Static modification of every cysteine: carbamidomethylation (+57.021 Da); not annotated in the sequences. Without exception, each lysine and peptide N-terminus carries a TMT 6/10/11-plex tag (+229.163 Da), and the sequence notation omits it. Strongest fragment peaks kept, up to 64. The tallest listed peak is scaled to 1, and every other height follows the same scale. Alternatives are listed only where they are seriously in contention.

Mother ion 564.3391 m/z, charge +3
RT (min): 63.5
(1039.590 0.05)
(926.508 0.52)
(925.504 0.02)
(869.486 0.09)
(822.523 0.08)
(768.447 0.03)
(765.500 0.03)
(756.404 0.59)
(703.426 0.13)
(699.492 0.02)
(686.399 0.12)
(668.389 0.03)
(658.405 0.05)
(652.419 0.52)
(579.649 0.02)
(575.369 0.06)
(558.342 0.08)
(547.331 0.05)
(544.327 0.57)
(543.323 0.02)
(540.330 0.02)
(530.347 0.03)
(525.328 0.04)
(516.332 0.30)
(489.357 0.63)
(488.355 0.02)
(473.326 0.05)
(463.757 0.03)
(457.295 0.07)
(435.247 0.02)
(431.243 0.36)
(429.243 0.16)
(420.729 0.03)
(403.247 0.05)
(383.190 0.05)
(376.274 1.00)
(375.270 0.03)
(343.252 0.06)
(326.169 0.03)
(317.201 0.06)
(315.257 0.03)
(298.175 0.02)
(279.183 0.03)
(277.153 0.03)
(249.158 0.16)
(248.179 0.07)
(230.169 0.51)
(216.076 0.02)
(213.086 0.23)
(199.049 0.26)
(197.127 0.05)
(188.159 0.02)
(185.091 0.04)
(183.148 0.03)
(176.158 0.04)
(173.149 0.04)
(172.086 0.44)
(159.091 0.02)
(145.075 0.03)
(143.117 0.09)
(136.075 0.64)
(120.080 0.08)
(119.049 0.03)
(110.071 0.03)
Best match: SNIPDLGIYLK (confidence 0.99)
Mods: only the fixed ones
Chemical formula: C73[13C]8H133N15[15N]2O21
Mass error: -6.9 ppm
Intensity explained: 73%
Bonds covered: 9 of 10
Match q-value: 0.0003
Species: Mus musculus
Neutral mass: 1689.995 Da
Annotation: [(136.08, "imm(Y)"), (185.09, "internal-PD-CO"), (213.09, "internal-PD"), (230.17, "intact tag"), (249.16, "internal-IY-CO"), (277.15, "internal-IY"), (317.20, "b1"), (326.17, "internal-IPD"), (376.27, "y1"), (383.19, "internal-PDLG"), (403.25, "a2"), (431.24, "b2"), (489.36, "y2"), (516.33, "a3"), (544.33, "b3"), (558.34, "precursor-H2O+++"), (652.42, "y3"), (756.40, "b5"), (765.50, "y4"), (822.52, "y5"), (869.49, "b6"), (926.51, "b7"), (1039.59, "b8")]

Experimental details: Source organism: Mus musculus. Recorded for this sample: material: CD4+ T cell blasts; extract: streptavidin affinity purification; mixed: p110δ-AviTag vs control pull-down, unstimulated vs TCR-stimulated. Protease used: trypsin. Instrument and fragmentation method: Q Exactive Plus, HCD.